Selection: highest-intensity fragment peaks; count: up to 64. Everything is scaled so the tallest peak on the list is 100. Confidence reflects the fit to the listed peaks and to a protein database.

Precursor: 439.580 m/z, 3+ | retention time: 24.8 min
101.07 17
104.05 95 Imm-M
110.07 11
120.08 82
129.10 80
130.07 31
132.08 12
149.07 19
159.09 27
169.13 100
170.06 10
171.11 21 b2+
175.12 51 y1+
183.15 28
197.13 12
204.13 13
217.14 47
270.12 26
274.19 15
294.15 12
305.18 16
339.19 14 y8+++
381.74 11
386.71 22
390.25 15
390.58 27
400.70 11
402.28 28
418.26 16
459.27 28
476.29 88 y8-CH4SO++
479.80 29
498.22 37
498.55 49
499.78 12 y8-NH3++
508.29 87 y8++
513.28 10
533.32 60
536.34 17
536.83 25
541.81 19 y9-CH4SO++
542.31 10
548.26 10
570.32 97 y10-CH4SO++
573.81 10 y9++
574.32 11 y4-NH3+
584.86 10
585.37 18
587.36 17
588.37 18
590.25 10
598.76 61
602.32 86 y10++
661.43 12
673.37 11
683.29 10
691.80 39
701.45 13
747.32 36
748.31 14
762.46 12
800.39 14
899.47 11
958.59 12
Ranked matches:
#1 IGMPVEVIM(+15.99)RR | 90%
PTMs: oxidation on M9
Calculated monoisotopic mass: 1315.7104 Da
Matched intensity: 32%
Source protein: Pyruvate, phosphate dikinase (Amuc_1974, B2UNS1)
Protein's organism: Akkermansia muciniphila
Precursor neutral mass: 1315.718 Da

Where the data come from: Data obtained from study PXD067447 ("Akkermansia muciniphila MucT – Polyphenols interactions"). Sample species: Akkermansia muciniphila ATCC BAA-835. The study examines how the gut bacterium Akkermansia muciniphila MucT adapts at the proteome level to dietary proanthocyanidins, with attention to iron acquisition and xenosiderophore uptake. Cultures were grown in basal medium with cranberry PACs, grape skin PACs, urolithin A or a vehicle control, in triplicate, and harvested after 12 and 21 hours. Sample conditions: strain: MucT (ATCC BAA-835); material: cells; medium: basal medium; treatment: vehicle control; time: 21 h. Proteolysis was carried out with trypsin. Acquisition details: instrument Orbitrap Exploris 480, fragmentation HCD.